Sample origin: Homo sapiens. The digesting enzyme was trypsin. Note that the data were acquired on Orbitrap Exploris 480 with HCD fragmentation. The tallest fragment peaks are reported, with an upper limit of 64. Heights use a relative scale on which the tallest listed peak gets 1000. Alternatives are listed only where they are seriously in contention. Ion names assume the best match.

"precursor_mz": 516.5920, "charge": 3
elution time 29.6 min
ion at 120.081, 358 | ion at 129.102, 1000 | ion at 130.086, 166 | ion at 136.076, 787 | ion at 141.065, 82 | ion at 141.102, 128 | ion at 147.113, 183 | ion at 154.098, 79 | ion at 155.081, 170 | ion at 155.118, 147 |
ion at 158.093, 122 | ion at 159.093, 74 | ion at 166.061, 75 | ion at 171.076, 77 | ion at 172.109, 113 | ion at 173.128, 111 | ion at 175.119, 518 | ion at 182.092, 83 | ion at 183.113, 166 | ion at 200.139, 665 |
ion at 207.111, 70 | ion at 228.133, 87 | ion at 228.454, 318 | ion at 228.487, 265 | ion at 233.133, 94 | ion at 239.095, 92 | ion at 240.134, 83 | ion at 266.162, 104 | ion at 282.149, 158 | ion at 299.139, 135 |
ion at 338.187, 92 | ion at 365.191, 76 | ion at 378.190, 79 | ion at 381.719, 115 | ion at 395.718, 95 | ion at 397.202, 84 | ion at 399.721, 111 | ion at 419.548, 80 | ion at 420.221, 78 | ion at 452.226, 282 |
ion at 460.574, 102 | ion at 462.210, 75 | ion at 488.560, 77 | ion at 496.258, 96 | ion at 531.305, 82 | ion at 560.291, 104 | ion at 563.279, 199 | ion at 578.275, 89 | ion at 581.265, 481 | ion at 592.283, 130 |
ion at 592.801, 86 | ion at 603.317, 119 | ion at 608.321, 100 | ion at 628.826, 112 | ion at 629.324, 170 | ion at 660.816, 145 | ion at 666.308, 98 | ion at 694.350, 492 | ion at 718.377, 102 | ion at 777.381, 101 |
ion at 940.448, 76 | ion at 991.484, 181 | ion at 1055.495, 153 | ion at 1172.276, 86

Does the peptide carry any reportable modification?
Yes, the following: oxidation on M7.

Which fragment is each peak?
immonium Y = 136.076, a2 = 200.139, y1 = 175.119, y5 = 694.350, y4 = 581.265, y3 = 452.226, y8-CH4SO = 991.484, y8 = 1055.495, y10^2+ = 660.816, y9^2+ = 592.283, y1-NH3 = 158.093, y9-CH4SO^2+ = 560.291, y6-CH4SO = 777.381, b5 = 608.321, y2 = 338.187, b2 = 228.133, y7 = 940.448, b3 = 365.191, y7-NH3^2+ = 462.210

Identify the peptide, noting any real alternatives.
1. NLHKDVM[Oxidation]LENYR (confidence 99%)